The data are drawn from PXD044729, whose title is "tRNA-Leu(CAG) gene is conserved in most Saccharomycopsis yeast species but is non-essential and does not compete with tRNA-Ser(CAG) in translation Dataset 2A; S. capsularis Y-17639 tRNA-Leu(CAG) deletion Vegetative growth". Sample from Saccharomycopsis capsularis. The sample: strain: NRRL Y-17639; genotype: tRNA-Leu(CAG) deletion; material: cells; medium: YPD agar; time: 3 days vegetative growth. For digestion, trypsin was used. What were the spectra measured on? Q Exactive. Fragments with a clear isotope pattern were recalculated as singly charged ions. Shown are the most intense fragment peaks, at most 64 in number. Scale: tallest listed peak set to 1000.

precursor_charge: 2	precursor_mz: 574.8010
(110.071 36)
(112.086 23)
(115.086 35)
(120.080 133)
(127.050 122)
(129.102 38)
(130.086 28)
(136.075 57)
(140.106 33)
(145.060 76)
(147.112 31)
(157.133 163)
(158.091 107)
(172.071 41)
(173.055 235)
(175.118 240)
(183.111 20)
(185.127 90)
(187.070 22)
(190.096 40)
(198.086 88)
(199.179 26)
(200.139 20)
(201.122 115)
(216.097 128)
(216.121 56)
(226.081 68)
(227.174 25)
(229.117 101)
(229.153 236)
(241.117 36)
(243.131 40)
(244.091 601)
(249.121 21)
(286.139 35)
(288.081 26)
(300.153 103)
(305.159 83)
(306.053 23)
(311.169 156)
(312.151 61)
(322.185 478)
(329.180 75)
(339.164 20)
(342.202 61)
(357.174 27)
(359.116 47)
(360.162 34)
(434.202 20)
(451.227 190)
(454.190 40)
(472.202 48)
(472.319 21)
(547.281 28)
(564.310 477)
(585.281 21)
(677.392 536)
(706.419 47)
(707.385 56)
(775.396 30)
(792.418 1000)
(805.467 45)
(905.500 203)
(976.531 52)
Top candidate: VEQDLELFR, probability 0.70
Assigned peaks:
- y6, 792.418
- int(QD), 244.091
- y5, 677.392
- y2, 322.185
- y4, 564.310
- y1, 175.118
- F immonium, 120.080
- int(QD-CO), 216.097
- a2, 201.122
- y1-NH3, 158.091
- b2, 229.117
- y2-NH3, 305.159
- a3, 329.180
- b4, 472.202
- int(LE), 243.131
- b4-H2O, 454.190
- y6-NH3, 775.396
- y4-NH3, 547.281
- b3, 357.174
- R-NH3 immonium, 112.086
- b5, 585.281
- b3-H2O, 339.164